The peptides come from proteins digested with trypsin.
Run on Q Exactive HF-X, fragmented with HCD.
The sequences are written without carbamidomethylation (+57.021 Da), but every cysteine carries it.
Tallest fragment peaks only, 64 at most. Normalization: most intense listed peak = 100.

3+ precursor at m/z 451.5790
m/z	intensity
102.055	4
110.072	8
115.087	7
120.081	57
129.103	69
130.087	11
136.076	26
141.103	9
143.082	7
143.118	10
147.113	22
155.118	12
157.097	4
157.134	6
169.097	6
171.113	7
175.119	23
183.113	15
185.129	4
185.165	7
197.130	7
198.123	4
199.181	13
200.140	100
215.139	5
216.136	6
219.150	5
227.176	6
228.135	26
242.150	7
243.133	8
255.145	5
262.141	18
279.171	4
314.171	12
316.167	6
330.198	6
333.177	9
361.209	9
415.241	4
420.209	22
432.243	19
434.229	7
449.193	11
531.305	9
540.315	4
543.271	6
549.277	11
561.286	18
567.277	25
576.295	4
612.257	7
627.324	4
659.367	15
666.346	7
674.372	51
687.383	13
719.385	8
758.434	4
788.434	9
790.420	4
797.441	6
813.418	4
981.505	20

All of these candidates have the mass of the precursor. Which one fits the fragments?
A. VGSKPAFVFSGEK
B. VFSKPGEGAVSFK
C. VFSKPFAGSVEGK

The answer is A, VGSKPAFVFSGEK. Series b and y, matched ions: 11 for A, 2 for B and 5 for C.

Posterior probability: 99%
Ions assigned:
- a2, 129.10
- immonium F, 120.08
- y5, 567.28
- y4, 420.21
- y1, 147.11
- y9, 981.51
- b7, 687.38
- y1-NH3, 130.09
- y3, 333.18
- y6, 666.35
- internal PAF, 316.17
- a3, 216.14
- b2, 157.10
- y12^2, 627.32
- immonium E, 102.06
- b6, 540.32
- y7, 813.42
Probable second peptide in the scan: NIIEAVDK (2+, m/z 451.25): b2 228.14, y2 262.14, y3 361.21, y4 432.24, y5 561.29, y6 674.37